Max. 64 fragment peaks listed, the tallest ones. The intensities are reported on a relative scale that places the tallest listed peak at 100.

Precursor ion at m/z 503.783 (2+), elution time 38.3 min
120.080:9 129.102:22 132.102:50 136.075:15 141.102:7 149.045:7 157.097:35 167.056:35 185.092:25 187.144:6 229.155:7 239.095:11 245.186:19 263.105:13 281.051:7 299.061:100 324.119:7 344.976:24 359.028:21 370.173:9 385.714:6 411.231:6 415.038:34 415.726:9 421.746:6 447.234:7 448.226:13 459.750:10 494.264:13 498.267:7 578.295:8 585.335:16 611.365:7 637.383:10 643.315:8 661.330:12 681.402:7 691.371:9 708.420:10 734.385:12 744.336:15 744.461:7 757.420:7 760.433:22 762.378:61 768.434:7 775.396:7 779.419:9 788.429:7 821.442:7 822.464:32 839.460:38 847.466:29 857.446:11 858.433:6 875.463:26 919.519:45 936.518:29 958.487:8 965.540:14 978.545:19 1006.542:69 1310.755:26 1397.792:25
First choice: SPNAKYTLL (almost certain)
Modifications: none
Explained intensity: 35%
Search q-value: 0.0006
Species: Homo sapiens
Neutral mass: 1005.551 Da
Fragment assignments:
y1+ 132.102
y2+ 245.186
y7+ 822.464
y8+ 919.519
b2+ 185.092
b4+ 370.173
b5+ 498.267
b6+ 661.330
b7+ 762.378
b8+ 875.463
b6-H2O+ 643.315
b8-H2O+ 857.446
b8-NH3+ 858.433
a2+ 157.097
a7+ 734.385
a8+ 847.466
imm(Y) 136.075

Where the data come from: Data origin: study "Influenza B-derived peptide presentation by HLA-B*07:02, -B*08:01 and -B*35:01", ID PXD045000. Sample: Homo sapiens. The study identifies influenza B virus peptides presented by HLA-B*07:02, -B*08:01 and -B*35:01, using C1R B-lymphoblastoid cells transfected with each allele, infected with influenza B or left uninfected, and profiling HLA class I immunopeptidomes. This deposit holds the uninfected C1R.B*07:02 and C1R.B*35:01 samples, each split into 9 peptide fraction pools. Sample conditions: strain: C1R.B*07:02; material: B-lymphoblastoid cells; genotype: transfected with HLA-B*07:02; treatment: uninfected; extract: HLA class I peptides immunopurified with W6/32 antibody; fraction: pool 8. Digestion protocol: none (no protease). Mass spectrometer: Q Exactive.